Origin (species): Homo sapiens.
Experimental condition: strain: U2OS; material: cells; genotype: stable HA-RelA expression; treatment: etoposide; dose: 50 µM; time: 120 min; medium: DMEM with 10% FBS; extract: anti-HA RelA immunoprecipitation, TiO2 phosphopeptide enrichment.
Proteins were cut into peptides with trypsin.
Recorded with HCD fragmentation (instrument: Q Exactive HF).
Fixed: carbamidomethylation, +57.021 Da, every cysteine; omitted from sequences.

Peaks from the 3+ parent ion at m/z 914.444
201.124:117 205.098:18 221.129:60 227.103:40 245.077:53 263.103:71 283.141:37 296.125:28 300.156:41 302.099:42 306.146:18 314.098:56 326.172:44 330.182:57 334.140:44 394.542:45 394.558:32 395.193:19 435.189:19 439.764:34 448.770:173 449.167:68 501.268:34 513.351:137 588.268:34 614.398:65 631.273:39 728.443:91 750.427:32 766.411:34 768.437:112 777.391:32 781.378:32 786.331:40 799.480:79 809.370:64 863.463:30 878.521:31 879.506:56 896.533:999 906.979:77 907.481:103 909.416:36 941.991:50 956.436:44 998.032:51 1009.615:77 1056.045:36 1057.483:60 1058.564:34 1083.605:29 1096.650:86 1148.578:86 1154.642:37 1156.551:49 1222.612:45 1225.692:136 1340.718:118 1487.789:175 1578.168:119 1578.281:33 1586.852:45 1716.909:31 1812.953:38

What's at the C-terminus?
Lysine, K.

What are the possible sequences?
  VTFGEDLS(+79.97)PEVFDESLPANTPLRK (prob. 99%)

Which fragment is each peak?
{"896.53": "y8", "1487.79": "y13", "448.77": "y8²⁺", "513.35": "y4", "1225.69": "y11", "1340.72": "y12", "201.12": "b2", "907.48": "y16²⁺ M+1", "728.44": "y6", "1148.58": "y21-H3PO4²⁺", "1096.65": "y10", "799.48": "y7", "1009.62": "y9", "906.98": "y16²⁺", "263.10": "int(FD)", "449.17": "int(FGED)", "614.40": "y5", "1057.48": "b10-H3PO4", "330.18": "b3-H2O", "879.51": "y8-NH3", "245.08": "int(ED)", "998.03": "y18-H3PO4²⁺", "1156.55": "b11-H3PO4", "1586.85": "y14", "326.17": "int(PEV)", "334.14": "int(FGE)", "302.10": "int(GED)", "227.10": "int(PE)", "631.27": "b6-H2O", "1812.95": "y16", "283.14": "int(PAN)", "588.27": "int(PEVFD)", "439.76": "y8-H2O²⁺", "878.52": "y8-H2O", "435.19": "int(TFGE)", "306.15": "int(TFG)", "205.10": "int(FG)"}

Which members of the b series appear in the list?
b2.

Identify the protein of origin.
Cell division cycle-associated protein 2 (CDCA2, Q69YH5), residues 393 to 416.

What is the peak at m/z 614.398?
The signal at m/z 614.398 is annotated y5: the last 5 residues (TPLRK), charge 1+.